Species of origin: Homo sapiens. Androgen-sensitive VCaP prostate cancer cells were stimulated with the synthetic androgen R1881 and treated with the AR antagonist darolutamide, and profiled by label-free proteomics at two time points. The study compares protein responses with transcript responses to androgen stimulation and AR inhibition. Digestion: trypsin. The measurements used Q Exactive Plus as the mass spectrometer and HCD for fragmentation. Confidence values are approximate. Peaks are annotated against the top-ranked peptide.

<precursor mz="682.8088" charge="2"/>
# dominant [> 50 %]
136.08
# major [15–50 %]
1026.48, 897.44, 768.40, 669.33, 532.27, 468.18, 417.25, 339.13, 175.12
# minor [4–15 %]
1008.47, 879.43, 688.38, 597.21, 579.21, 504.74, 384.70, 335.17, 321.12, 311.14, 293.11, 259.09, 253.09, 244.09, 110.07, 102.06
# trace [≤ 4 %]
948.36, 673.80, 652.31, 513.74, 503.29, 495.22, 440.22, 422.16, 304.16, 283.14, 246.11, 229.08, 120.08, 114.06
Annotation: [(102.06, "Imm-E"), (110.07, "Imm-H"), (120.08, "Imm-F"), (136.08, "Imm-Y"), (175.12, "y1"), (253.09, "int(HD)"), (259.09, "int(EE)"), (293.11, "int(YE)"), (304.16, "y2"), (311.14, "a2"), (321.12, "b2-H2O"), (335.17, "y5++"), (339.13, "b2"), (384.70, "y6++"), (417.25, "y3"), (422.16, "int(YEE)"), (440.22, "y7-H2O++"), (468.18, "b3"), (495.22, "int(EEVH)"), (504.74, "y8-H2O++"), (513.74, "y8++"), (532.27, "y4"), (579.21, "b4-H2O"), (597.21, "b4"), (652.31, "y5-NH3"), (669.33, "y5"), (673.80, "precursor-H2O++"), (768.40, "y6"), (879.43, "y7-H2O"), (897.44, "y7"), (1008.47, "y8-H2O"), (1026.48, "y8")]
Hits:
1. (fo)-FYEEVHDLER, probability 0.85
Mods: formylation on the N-terminus
Error: -1.0 ppm
Explained intensity: 94%
Bonds covered: 8 of 9
Measured neutral mass: 1363.603 Da
Residues whose order the peaks leave open: F1-Y2